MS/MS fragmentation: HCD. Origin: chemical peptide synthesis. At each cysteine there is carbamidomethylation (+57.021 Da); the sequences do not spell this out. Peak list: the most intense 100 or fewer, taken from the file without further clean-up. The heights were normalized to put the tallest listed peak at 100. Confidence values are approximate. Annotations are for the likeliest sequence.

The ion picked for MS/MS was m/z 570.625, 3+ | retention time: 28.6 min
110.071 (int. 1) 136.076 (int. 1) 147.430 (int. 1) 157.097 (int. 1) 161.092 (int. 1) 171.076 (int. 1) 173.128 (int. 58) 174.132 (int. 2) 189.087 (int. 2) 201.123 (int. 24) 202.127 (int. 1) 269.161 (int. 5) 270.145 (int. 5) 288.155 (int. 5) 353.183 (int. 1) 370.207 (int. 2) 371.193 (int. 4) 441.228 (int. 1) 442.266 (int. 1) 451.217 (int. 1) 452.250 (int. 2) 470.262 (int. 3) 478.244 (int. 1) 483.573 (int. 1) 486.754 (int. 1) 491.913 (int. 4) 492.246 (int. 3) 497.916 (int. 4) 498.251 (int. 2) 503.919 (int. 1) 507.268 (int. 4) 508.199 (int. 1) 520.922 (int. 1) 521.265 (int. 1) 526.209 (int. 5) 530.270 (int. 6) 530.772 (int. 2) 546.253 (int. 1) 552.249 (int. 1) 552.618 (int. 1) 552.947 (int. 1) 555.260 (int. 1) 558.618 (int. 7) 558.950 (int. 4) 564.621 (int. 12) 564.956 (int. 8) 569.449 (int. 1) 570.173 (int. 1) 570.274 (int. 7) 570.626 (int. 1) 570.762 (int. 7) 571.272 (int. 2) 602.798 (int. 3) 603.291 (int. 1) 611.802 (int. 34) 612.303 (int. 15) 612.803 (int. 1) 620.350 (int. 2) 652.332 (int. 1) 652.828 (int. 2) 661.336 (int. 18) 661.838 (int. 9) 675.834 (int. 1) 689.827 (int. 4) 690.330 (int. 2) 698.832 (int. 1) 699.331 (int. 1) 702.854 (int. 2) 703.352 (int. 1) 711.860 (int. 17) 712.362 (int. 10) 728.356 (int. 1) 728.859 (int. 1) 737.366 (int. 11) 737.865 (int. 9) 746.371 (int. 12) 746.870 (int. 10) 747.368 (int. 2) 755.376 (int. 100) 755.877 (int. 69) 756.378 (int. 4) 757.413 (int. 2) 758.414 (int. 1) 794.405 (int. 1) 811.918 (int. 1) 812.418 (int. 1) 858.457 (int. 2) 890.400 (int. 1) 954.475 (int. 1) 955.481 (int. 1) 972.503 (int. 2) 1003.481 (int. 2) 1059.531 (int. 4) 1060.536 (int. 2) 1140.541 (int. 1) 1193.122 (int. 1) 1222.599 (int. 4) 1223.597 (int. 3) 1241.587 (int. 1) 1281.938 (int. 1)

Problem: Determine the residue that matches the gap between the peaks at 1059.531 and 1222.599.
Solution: Gap: 163.068 | Match: tyrosine (Y) | Residue mass: 163.063

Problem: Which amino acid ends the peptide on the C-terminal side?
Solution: Leucine or isoleucine (L/I)

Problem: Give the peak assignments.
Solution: y2 +HL (269.161); y3 +T (370.207); y4 +H (507.268); y5 +I (620.350); y6 +H (757.413); y7 +T (858.457); y8 +N (972.503); y8 2+ (486.754); y9 +S (1059.531); y9 2+ (530.270); y10 +Y (1222.599); y10 2+ (611.802); y11 2+ +V (661.336); y12 2+ +T (711.860); y13 2+ +S (755.376); y13 3+ (503.919); y14 2+ +L (811.918); b2 +SL (201.123); b3 +S (288.155); y8-NH3 (955.481); y8-NH3 2+ (478.244); y9-H2O 2+ (521.265); y10-H2O 2+ (602.798); y10-NH3 2+ (603.291); y11-H2O 2+ (652.332); y11-NH3 2+ (652.828); y12-H2O 2+ (702.854); y13-H2O 2+ (746.371); b3-H2O (270.145); b4-H2O (371.193); b5-H2O (470.262); a2 (173.128); precursor-H2O 3+ (564.621); precursor 3+ (570.626); int ST-CO (161.092); int ST-H2O (171.076); int ST (189.087); int STVY (451.217); Imm-H (110.071); Imm-Y (136.076); a2 M+1 (174.132); b2 M+1 (202.127); y9 2+ M+1 (530.772); precursor-H2O 3+ M+1 (564.956); y10 2+ M+1 (612.303); y10 2+ M+2 (612.803); y11 2+ M+1 (661.838); y12-H2O 2+ M+1 (703.352); y12 2+ M+1 (712.362); y13-H2O 2+ M+1 (746.870); y13-H2O 2+ M+2 (747.368); y13 2+ M+1 (755.877); y13 2+ M+2 (756.378); y6 M+1 (758.414); y14 2+ M+1 (812.418); y9 M+1 (1060.536); y10 M+1 (1223.597)

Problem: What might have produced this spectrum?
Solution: SLSTVYSNTHIHTHL, 99%